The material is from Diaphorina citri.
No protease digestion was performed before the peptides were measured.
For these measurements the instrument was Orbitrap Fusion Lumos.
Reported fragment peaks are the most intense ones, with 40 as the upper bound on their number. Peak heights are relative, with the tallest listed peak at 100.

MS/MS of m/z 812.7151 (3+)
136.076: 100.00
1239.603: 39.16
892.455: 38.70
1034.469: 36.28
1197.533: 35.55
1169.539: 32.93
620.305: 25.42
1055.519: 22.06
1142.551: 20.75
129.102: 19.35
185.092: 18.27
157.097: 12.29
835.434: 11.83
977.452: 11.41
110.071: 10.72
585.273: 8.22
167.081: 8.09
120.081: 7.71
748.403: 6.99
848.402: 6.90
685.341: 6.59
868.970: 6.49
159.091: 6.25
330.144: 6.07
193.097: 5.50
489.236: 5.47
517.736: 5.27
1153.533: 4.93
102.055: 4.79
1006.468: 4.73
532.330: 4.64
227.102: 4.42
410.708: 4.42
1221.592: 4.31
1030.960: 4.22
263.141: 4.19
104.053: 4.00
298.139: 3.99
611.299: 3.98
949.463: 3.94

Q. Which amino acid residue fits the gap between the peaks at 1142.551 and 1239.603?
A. Peak-to-peak difference 97.052; matches proline (P), residue mass 97.053.

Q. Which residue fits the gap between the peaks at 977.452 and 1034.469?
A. They sit 57.017 apart, and that matches glycine (G) (residue mass 57.021).

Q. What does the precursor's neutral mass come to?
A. (m/z − 1.00728) × 3 = 2435.123 Da.

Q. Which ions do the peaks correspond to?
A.
- 263.141: y2
- 532.330: y4
- 748.403: y6
- 835.434: y7
- 892.455: y8
- 1055.519: y9
- 1142.551: y10
- 1239.603: y11
- 620.305: y11++
- 685.341: b6
- 848.402: b7
- 977.452: b8
- 1034.469: b9
- 517.736: b9++
- 1197.533: b10
- 1030.960: b18++
- 1221.592: y11-H2O
- 611.299: y11-H2O++
- 1006.468: a9
- 1169.539: a10
- 157.097: internal-PS-CO
- 167.081: internal-PS-H2O
- 185.092: internal-PS
- 102.055: immonium E
- 104.053: immonium M
- 136.076: immonium Y
- 159.091: immonium W

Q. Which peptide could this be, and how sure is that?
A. VWRDGAYEGYPSYGSSERLMI
Reliability: confident